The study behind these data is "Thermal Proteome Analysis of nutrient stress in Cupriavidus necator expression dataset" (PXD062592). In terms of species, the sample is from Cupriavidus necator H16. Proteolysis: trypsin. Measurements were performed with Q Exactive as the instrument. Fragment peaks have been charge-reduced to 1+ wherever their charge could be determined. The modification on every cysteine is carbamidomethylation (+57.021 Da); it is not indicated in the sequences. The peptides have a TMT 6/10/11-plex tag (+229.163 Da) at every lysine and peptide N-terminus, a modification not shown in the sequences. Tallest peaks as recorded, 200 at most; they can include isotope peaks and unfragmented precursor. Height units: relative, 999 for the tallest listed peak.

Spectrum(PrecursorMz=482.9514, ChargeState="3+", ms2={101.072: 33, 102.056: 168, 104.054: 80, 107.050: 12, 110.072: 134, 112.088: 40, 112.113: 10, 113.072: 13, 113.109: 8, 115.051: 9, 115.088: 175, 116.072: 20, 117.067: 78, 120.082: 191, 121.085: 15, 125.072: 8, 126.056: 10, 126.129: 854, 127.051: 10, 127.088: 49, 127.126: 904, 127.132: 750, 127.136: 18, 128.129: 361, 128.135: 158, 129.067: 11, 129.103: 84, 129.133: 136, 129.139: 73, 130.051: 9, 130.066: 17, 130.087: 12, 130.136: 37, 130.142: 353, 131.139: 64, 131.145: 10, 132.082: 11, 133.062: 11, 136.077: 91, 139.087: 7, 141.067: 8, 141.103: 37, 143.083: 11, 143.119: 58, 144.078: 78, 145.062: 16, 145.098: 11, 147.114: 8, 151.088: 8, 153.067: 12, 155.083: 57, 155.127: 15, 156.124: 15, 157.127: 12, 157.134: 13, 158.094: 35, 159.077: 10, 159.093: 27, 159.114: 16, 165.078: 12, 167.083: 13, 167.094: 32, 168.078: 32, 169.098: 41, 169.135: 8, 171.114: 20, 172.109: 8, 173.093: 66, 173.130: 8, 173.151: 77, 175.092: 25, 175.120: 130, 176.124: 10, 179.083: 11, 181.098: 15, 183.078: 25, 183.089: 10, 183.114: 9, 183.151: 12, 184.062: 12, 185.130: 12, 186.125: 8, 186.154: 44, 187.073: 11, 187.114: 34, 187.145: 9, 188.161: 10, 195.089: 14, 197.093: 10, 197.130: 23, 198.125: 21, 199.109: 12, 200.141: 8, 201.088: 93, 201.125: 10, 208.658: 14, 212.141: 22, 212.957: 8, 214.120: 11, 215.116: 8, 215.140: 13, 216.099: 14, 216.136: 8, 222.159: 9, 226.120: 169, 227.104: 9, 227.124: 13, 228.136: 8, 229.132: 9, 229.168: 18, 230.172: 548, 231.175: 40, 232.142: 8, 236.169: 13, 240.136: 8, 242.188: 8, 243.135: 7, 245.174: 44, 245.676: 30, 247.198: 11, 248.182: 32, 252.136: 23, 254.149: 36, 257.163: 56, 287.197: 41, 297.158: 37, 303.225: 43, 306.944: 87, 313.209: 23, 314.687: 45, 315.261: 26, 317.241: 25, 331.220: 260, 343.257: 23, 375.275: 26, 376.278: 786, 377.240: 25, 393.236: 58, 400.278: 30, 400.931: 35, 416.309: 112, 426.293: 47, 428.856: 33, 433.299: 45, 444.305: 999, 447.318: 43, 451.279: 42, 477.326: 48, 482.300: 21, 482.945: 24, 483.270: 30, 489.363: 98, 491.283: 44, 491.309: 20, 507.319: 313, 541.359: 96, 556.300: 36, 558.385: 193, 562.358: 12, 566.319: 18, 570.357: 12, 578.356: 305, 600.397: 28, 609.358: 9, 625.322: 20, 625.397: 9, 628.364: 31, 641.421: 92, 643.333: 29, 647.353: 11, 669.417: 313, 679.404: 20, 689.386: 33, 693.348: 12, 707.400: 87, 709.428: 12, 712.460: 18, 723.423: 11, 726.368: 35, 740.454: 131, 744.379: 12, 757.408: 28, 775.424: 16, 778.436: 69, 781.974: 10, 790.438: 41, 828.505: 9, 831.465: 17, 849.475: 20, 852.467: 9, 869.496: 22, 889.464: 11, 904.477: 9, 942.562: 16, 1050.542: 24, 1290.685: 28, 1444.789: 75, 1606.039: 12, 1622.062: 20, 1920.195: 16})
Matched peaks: y1 (376.278), y2 (507.319), y3 (578.356), y4 (707.400), y5 (778.436), b1 (331.220), b2 (444.305), b3 (541.359), b4 (669.417), b5 (740.454), b6 (869.496), y4-H2O (689.386), y6-NH3 (889.464), b2-H2O (426.293), b5-NH3 (723.423), b6-NH3 (852.467), a1 (303.225), a2 (416.309), a4 (641.421), a5 (712.460), int AE-CO (173.093), int AE-H2O (183.078), int PQ-CO (198.125), int AE (201.088), int PQ (226.120), int PQA (297.158), immonium Q (101.072), immonium E (102.056), immonium M (104.054), cleaved tag (230.172), reporter (126.129), reporter (127.126), reporter (127.132), reporter (127.136), reporter (128.129), reporter (128.135), reporter (129.133), reporter (129.139), reporter (130.136), reporter (130.142), reporter (131.139), reporter (131.145), int PQ iso1 (227.124), cleaved tag iso1 (231.175)
Best hit: TIPQAEAMK
Assignment confidence: 99%
PTMs: only the fixed ones | Calculated mass: 1445.8318 Da | Matched intensity: 67% | Backbone bonds with an ion: 8 of 8 | Species: Cupriavidus necator | Residues whose order the peaks leave open: none